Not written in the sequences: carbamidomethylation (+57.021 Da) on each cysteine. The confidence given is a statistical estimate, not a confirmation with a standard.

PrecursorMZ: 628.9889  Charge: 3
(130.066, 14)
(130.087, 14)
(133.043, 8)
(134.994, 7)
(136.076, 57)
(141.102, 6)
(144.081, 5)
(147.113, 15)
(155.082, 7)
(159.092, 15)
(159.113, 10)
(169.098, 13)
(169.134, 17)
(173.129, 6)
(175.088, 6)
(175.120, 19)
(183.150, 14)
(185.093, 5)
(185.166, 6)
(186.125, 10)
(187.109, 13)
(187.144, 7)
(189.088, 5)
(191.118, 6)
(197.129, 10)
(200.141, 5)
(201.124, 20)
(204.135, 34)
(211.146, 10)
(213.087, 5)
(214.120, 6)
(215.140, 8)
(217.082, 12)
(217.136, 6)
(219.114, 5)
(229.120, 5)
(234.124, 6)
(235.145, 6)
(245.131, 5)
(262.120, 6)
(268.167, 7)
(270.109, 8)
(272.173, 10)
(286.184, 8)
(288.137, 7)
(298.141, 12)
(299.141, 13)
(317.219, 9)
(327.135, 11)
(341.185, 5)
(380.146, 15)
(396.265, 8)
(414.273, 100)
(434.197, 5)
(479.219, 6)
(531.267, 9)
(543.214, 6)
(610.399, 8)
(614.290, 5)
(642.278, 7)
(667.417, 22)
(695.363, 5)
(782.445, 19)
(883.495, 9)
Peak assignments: 130.087 y1-NH3, 136.076 immonium Y, 147.113 y1, 155.082 internal GP, 159.113 y3 2+, 169.098 b2-H2O, 169.134 internal PV-CO, 183.150 internal PL-CO, 186.125 y2-H2O, 187.109 b2, 189.088 internal SE-CO, 197.129 internal PV, 204.135 y2, 211.146 internal PL, 214.120 internal VN, 217.082 internal SE, 234.124 internal NF-CO, 262.120 internal NF, 268.167 internal PLG, 270.109 internal DGP, 298.141 b3-H2O, 299.141 internal YY-CO, 317.219 y3, 327.135 internal YY, 380.146 internal SEY, 396.265 y4-H2O, 414.273 y4, 479.219 b4, 543.214 internal SEYY, 610.399 y6, 642.278 b5, 667.417 y7, 695.363 y13-NH3 2+, 782.445 y8, 883.495 y9
Plausible peptides:
- VSEYYVNFTDGPVPLGK	secure, 99%
Formula: C88H129N19O27; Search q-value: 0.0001; Source protein: Exported protein (KsCSTR_21230, Q1Q303); Taxon: Kuenenia stuttgartiensis

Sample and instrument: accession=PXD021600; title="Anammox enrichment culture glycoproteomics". Species in the dataset: Candidatus Kuenenia stuttgartensis and Candidatus Brocadia sapporoensis. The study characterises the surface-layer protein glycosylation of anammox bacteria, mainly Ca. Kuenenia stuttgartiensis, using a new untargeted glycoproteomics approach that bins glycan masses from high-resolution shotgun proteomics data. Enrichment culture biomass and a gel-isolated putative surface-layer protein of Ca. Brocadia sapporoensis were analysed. Sample details: material: enrichment culture biomass. Digestion: trypsin. The instrument was Q Exactive, and the fragmentation method was HCD.